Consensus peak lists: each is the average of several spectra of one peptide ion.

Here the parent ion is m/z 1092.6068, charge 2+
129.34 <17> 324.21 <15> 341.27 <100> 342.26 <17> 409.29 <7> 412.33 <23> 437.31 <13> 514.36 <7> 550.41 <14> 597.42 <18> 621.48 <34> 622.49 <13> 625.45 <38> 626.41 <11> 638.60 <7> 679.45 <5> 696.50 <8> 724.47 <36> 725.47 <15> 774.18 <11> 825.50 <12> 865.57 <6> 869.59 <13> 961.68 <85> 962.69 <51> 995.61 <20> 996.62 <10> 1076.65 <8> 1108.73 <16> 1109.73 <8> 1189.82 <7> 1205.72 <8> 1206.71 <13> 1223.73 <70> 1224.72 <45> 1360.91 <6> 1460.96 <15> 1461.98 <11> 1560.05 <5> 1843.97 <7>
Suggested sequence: PIYNHVTGLLDPPELIAPPK 90%
PTMs: none
Elemental formula: C103H162N24O28
Calculated mass: 2183.1990 Da
Order taken from the database: P1-H5, G8-L9, P12-E14, P18-K20
Peaks accounted for: 324.21 [y3-NH3] | 341.27 [y3] | 412.33 [y4] | 597.42 [a5] | 621.48 [y6-NH3] | 622.49 [y6-NH3 M+1] | 625.45 [b5] | 626.41 [b5 M+1] | 638.60 [y6] | 696.50 [a6] | 724.47 [b6] | 725.47 [b6 M+1] | 774.18 [b14++] | 825.50 [b7] | 865.57 [b8-NH3] | 961.68 [y9] | 962.69 [y9 M+1] | 995.61 [b9] | 996.62 [b9 M+1] | 1076.65 [y10] | 1108.73 [b10] | 1109.73 [b10 M+1] | 1189.82 [y11] | 1205.72 [b11-H2O] | 1206.71 [b11-NH3] | 1223.73 [b11] | 1224.72 [b11 M+1] | 1460.96 [y14] | 1461.98 [y14 M+1] | 1560.05 [y15] | 1843.97 [b17]

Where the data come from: The specimen is from Zea mays. Fragmentation mode: HCD. Fragment m/z values are accurate only to about 0.5.